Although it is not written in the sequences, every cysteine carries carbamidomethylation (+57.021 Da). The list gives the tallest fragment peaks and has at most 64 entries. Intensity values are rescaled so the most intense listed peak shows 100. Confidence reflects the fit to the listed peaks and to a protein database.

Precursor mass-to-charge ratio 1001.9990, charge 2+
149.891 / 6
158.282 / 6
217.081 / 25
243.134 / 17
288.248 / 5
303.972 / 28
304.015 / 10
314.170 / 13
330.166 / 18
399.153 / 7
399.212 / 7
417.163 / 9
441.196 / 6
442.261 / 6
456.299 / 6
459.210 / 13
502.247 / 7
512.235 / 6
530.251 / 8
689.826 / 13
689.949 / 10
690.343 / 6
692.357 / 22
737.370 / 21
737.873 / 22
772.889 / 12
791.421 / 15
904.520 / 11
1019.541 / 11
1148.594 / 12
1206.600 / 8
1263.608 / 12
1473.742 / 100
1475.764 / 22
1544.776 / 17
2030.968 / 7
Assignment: SEIEAPLDEDIVSSTEIR 0.99
Modified residues: none | Formula: C84H139N21O35 | Error: +4.6 ppm | Intensity explained: 70% | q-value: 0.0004 | Protein match: Microtubule-associated protein 4 (MAP4, P36225) | Neutral mass: 2001.983 Da
Peak assignments: 217.081 [b2], 243.134 [int EI], 314.170 [int IEA], 330.166 [b3], 441.196 [b4-H2O], 459.210 [b4], 502.247 [a5], 512.235 [b5-H2O], 530.251 [b5], 692.357 [y6], 737.370 [y13(2+)], 737.873 [y13(2+)+i], 772.889 [y14(2+)], 791.421 [y7], 904.520 [y8], 1019.541 [y9], 1148.594 [y10], 1263.608 [y11], 1473.742 [y13], 1544.776 [y14]

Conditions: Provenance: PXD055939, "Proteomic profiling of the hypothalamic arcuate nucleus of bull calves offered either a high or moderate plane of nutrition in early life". The sample comes from Bos taurus. Proteins were proteolysed with trypsin. Instrument: Q Exactive HF; fragmentation: HCD.